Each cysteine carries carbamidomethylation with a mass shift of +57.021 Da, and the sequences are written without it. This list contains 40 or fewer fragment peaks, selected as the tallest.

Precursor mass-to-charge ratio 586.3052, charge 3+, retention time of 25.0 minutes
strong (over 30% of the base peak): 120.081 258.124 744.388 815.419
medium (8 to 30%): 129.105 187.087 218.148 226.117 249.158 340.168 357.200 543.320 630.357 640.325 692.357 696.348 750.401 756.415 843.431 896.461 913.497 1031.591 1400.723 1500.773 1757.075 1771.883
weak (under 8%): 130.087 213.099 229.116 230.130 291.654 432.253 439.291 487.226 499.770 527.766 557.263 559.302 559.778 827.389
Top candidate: AWVPQNFVANSPVEAK (confidence 0.99)
Elemental formula: C81H121N21O23
Error: -0.4 ppm
Share of listed intensity explained: 58%
Bond coverage: 9 of 15
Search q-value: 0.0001
Precursor neutral mass: 1755.894 Da
Peak labels: 218.148 is y2, 543.320 is y5, 630.357 is y6, 744.388 is y7, 815.419 is y8, 1400.723 is y13, 750.401 is y14^2, 258.124 is b2, 696.348 is b6, 843.431 is b7, 130.087 is y1-NH3, 692.357 is y13-NH3^2, 230.130 is a2, 120.081 is imm. F

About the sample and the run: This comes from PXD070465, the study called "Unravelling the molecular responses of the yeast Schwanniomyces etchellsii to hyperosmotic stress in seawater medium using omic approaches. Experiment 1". The proteins underwent trypsin digestion. Data were collected on TripleTOF 6600+.